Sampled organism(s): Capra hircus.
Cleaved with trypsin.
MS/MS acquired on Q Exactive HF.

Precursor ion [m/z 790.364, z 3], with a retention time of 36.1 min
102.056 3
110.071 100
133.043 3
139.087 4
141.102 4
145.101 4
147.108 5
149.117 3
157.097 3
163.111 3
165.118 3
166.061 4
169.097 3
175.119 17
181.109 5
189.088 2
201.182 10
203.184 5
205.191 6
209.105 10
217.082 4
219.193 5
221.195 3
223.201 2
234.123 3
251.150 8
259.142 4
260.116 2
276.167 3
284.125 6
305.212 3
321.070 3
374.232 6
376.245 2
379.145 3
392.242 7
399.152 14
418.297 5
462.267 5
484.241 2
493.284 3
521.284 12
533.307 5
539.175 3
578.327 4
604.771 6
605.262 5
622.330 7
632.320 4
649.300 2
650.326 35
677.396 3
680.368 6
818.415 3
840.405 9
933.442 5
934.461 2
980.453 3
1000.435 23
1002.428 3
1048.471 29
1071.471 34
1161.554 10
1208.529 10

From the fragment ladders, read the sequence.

Precursor record: m/z 790.364 | charge 3+ | neutral mass 2368.070 Da.

y ions: C-terminus first, starting mass water plus a proton (19.018):
y1 175.119: +156.101 = R
y2 276.167: +101.048 = T
y4 462.267: +186.100 = possibly S + V (order not shown)
y5 533.307: +71.040 = A
y6 680.368: +147.061 = F
y7 840.405: +160.037 = C(+57.02)
y8 1000.435: +160.030 = C(+57.02)
y9 1071.471: +71.036 = A
y10 1208.529: +137.058 = H
Remaining mass between the last y ion and MH+: 1160.55 = a stretch of undetermined residues

For the b series, read from the N-terminus and start from a proton (1.007):
b1 392.242: +391.235 = S with the terminal +304.21
b2 521.284: +129.042 = E
b3 650.326: +129.042 = E
b5 818.415: +168.089 = possibly A + P (order not shown)
b6 933.442: +115.027 = D
b7 1048.471: +115.029 = D
b8 1161.554: +113.083 = L/I

Sequence with mass gaps: [+304.2054]-SEE(168.089 Da)DDLHAC[+57.0215]C[+57.0215]FA(186.100 Da)TR. Leu and Ile weigh the same, so both are written L.

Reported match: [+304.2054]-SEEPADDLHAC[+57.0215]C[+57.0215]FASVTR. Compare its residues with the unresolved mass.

168.089: PA, 168.090 by calculation
186.100: SV, 186.100 by calculation
Whole peptide: calculated 2368.073 Da, measured 2368.070.

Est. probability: 99%
Interpreted peaks: 102.056 (imm(E)); 110.071 (imm(H)); 133.043 (imm(C(cam))); 141.102 (int. PA-CO); 169.097 (int. PA); 175.119 (y1); 181.109 (int. HA-CO); 209.105 (int. HA); 251.150 (int. LH); 259.142 (y2-NH3); 276.167 (y2); 284.125 (int. PAD); 305.212 (intact tag); 321.070 (int. C[+57.0215]C[+57.0215]); 379.145 (int. C[+57.0215]FA); 392.242 (b1); 399.152 (int. PADD); 462.267 (y4); 493.284 (a2); 521.284 (b2); 533.307 (y5); 539.175 (int. AC[+57.0215]C[+57.0215]F); 604.771 (y10++); 622.330 (a3); 632.320 (b3-H2O); 650.326 (b3); 680.368 (y6); 818.415 (b5); 840.405 (y7); 933.442 (b6); 1000.435 (y8); 1048.471 (b7); 1071.471 (y9); 1161.554 (b8); 1208.529 (y10)